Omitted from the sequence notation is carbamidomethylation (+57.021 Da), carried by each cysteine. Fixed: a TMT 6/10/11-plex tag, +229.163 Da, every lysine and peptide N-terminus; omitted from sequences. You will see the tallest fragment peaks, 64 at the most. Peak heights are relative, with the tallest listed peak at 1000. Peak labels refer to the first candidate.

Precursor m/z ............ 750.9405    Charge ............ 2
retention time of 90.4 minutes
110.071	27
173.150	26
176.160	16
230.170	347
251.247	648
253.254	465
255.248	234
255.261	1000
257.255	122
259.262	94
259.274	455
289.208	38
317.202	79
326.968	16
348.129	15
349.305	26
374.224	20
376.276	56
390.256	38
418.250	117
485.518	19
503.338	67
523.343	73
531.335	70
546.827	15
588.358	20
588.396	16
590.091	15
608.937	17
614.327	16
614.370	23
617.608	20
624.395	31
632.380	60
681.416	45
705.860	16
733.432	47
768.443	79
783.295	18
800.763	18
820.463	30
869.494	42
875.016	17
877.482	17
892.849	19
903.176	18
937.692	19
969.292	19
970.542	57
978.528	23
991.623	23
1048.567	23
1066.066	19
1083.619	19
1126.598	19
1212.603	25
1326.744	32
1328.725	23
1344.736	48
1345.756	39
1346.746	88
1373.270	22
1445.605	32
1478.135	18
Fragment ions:
ion	m/z
y(1) +K	376.276
y(2) +F	523.343
y(3) +T	624.395
y(4) +G	681.416
y(5) +S	768.443
y(6) +T	869.494
y(7) +T	970.542
y(8) +L	1083.619
b(1) +S	317.202
b(2) +T	418.250
b(3) +L	531.335
b(4) +T	632.380
b(5) +T	733.432
b(6) +S	820.463
b(7) +G	877.482
b(8) +T	978.528
b(4)-H2O	614.370
a(1)	289.208
a(2)	390.256
a(3)	503.338
tag ion	230.170
Rank 1: STLTTSGTFK
Certainty: 99%
Lower-ranked matches: n/a
Modified residues: only the fixed ones
Chemical formula: C61[13C]8H115N13[15N]2O21
Calculated mass: 1499.8601 Da
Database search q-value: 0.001
Observed mass: 1499.866 Da

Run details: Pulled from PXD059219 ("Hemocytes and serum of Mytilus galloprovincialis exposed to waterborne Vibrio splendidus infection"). The sample under study is from Mytilus galloprovincialis. Recorded for this sample: run type: fraction series; material: hemocytes; tmt mix: 5 control and 5 Vibrio splendidus infected pools; fraction: high pH fraction 7. The proteins had been digested by trypsin. Which instrument? LTQ Orbitrap Elite.